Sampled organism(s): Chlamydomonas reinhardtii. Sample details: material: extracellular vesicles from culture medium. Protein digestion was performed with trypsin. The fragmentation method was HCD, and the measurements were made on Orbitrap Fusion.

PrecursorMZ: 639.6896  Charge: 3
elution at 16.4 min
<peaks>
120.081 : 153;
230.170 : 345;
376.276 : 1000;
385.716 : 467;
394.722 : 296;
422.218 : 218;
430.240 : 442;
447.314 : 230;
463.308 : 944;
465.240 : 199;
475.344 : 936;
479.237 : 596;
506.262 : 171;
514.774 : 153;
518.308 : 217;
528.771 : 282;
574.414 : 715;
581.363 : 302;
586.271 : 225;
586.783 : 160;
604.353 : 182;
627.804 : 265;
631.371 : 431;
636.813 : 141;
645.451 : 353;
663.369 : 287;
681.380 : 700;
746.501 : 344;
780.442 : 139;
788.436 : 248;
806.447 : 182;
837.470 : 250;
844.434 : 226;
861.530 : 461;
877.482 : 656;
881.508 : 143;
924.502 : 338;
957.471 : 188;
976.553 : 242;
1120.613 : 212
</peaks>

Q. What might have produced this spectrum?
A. [TMT6plex]-HTIM[Oxidation]DNVDTAVVK[TMT6plex]
Estimated confidence: high

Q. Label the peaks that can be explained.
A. 230.170 tag ion, 376.276 y1, 422.218 b5++, 475.344 y2, 479.237 b6++, 528.771 b7++, 574.414 y3, 581.363 b3, 627.804 b9-H2O++, 636.813 b9++, 645.451 y4, 746.501 y5, 861.530 y6, 957.471 b6

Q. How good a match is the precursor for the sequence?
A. Theoretical m/z 639.6887; mass error +1.4 ppm.

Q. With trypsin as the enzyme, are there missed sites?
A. No, none.

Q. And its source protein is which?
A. Uncharacterized protein (CHLRE_09g405050v5, A0A2K3DCJ3), residues 82 to 94.

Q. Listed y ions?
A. y1, y2, y3, y4, y5 and y6.